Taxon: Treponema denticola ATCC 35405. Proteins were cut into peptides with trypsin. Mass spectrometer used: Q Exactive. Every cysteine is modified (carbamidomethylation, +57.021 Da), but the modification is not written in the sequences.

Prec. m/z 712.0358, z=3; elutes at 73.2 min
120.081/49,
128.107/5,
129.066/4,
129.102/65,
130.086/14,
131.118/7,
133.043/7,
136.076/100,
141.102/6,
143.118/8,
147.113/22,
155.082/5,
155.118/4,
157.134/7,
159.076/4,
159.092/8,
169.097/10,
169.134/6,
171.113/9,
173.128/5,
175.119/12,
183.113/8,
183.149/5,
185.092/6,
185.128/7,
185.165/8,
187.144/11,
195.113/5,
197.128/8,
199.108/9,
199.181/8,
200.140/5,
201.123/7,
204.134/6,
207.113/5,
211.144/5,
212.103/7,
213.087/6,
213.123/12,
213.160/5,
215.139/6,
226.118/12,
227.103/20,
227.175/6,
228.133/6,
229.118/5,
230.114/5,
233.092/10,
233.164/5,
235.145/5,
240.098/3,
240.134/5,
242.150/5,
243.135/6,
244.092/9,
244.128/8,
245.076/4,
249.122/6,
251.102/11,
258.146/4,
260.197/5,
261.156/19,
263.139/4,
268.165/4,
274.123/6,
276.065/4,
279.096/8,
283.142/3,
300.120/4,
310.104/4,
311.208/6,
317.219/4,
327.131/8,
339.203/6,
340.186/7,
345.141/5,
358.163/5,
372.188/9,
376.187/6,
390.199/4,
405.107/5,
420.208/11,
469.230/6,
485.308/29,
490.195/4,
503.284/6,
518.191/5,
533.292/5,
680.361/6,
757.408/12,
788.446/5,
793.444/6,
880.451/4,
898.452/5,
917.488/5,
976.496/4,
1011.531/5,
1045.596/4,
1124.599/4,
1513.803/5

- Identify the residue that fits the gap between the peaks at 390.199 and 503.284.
  Spacing 113.085 -> leucine or isoleucine (L/I), residue mass 113.084.

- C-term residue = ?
  K (lysine).

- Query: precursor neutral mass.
  (m/z − 1.00728) × 3 = 2133.086 Da.

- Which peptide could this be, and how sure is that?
  YDQTLPELEKETALLENK 99%

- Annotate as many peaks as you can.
  m/z 129.102: y1-18
m/z 130.086: y1-17
m/z 136.076: Y immonium
m/z 147.113: y1
m/z 243.135: y4-18(2+)
m/z 244.128: y2-17
m/z 251.102: a2
m/z 261.156: y2
m/z 279.096: b2
m/z 327.131: int(DQT-18)
m/z 340.186: int(LPE)
m/z 345.141: int(DQT)
m/z 372.188: y3-18
m/z 390.199: y3
m/z 469.230: int(PELE)
m/z 490.195: b4-18
m/z 503.284: y4
m/z 757.408: y13(2+)
m/z 788.446: y7
m/z 917.488: y8
m/z 1045.596: y9
m/z 1513.803: y13

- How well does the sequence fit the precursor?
  Calculated m/z: 712.0353; error: +0.7 ppm.

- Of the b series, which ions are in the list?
  b2.

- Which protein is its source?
  site-specific DNA-methyltransferase (adenine-specific) (hsdM-1, Q73QS4), residues 842 to 859.

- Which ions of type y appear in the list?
  y1, y2, y3, y4, y7, y8, y9 and y13.